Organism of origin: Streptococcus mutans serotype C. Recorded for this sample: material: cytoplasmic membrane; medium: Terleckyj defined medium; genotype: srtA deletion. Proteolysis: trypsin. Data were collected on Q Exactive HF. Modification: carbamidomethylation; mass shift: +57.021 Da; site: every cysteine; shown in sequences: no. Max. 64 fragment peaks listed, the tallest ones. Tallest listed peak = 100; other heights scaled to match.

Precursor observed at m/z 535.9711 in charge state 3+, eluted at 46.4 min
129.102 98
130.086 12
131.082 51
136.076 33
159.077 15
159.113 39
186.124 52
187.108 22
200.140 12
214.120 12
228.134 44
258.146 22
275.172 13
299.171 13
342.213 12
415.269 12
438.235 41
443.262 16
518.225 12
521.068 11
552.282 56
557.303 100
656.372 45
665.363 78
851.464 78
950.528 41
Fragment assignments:
- y1-H2O, 129.10
- y1-NH3, 130.09
- Y immonium, 136.08
- int VS-CO, 159.11
- a2, 186.12
- int VS, 187.11
- int IN-CO, 200.14
- b2, 214.12
- int IN, 228.13
- y2-NH3, 258.15
- y2, 275.17
- b3, 342.21
- y3, 438.24
- int VKNT, 443.26
- y4, 552.28
- b5, 557.30
- b6, 656.37
- y5, 665.36
- y7, 851.46
- y8, 950.53
Assignment: NVKNTVVSVINYQK (99%)
Modifications: none
Elemental formula: C71H120N20O22
Monoisotopic mass: 1604.8886 Da
Matched intensity: 88%
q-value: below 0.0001
From protein: Trypsin-like peptidase domain-containing protein (IGS65_007600, A0AAX1K1I7)
Organism: Streptococcus mutans
Order not shown by the fragments: N1-V2, N4-T5, S8-V9, Q13-K14